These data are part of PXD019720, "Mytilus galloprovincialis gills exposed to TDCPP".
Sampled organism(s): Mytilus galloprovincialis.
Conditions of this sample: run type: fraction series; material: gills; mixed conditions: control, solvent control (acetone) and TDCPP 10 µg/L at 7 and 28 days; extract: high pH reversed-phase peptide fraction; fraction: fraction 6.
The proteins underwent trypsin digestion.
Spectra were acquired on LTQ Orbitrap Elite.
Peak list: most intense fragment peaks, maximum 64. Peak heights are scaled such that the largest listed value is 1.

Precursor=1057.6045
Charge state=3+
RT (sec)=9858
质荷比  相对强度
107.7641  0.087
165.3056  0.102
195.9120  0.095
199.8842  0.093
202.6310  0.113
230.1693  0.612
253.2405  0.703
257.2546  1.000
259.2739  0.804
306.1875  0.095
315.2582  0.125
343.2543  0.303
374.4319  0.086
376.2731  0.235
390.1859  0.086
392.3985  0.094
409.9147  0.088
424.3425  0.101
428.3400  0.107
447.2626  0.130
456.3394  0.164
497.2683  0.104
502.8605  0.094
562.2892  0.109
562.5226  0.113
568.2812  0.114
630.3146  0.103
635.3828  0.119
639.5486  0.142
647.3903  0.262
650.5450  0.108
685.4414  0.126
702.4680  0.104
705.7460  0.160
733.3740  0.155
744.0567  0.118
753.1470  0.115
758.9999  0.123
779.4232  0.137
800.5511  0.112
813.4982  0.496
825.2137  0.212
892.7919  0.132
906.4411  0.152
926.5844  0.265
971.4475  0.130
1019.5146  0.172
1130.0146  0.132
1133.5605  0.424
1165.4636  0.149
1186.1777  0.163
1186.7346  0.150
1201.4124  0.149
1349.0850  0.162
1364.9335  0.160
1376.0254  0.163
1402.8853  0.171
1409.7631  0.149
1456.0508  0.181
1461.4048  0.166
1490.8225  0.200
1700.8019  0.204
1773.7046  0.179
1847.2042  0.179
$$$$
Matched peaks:
- 230.1693: whole tag
- 813.4982: b(5)
- 1133.5605: y(9)
- 343.2543: b(1)
- 926.5844: b(6)
- 647.3903: y(4)
- 376.2731: y(1)
- 1490.8225: y(10)
- 1019.5146: y(8)
- 456.3394: b(2)
- 685.4414: b(4)
- 315.2582: a(1)
- 428.3400: a(2)
Best match: [TMT6plex]-LLTQQIQGLQSQLK[TMT6plex]NEGADAAEK[TMT6plex]
ID confidence: 90%
Error: +0.0 ppm
Intensity explained: 28%
Bond coverage: 10 of 22
Source protein: Dolichyl-diphosphooligosaccharide--protein glycosyltransferase subunit 1 (MGAL_10B066712, A0A8B6DCU4)